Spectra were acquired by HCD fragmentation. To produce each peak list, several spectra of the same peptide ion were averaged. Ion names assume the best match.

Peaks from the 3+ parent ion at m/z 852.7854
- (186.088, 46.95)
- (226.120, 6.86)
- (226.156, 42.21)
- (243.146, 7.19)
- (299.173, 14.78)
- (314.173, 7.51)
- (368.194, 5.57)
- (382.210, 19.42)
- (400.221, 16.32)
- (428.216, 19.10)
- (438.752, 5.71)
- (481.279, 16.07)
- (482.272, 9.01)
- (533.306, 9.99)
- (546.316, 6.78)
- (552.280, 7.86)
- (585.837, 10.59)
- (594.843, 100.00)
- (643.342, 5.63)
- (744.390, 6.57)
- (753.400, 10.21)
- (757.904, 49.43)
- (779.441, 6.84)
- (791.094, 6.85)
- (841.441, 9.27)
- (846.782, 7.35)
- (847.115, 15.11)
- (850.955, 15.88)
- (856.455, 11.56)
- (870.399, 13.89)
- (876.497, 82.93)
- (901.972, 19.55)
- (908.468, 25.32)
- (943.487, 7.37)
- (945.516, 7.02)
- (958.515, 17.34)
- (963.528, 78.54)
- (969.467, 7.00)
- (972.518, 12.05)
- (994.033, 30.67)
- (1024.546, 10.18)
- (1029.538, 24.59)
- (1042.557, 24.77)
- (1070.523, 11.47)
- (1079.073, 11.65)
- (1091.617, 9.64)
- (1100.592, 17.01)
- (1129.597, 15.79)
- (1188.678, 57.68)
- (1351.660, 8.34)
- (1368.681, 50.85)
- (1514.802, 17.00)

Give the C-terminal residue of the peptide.
It is arginine (R).

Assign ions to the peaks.
186.088	b(2)
226.156	int(PK)
243.146	int(NK)
299.173	b(3)
382.210	b(4)-H2O
400.221	b(4)
428.216	int(DPKS)
438.752	y(8)++
481.279	b(5)-H2O
482.272	y(9)++
533.306	y(5)
546.316	y(10)++
552.280	int(PNDPK)
585.837	y(11)-H2O++
594.843	y(11)++
753.400	y(21)+++
757.904	y(14)++
779.441	y(7)
791.094	y(22)+++
846.782	precursor-H2O+++
847.115	precursor-NH3+++
850.955	y(16)++
856.455	b(8)
876.497	y(8)
908.468	y(17)++
943.487	b(9)
945.516	y(9)-H2O
963.528	y(9)
972.518	y(18)++
1024.546	b(10)-H2O
1029.538	y(19)++
1042.557	b(10)
1079.073	y(20)++
1091.617	y(10)
1129.597	y(21)++
1188.678	y(11)
1351.660	b(13)-NH3
1368.681	b(13)
1514.802	y(14)

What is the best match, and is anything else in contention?
ANITVNKN[Deamidated]SVPNDPKSPFVTSGIR
Match confidence: almost certain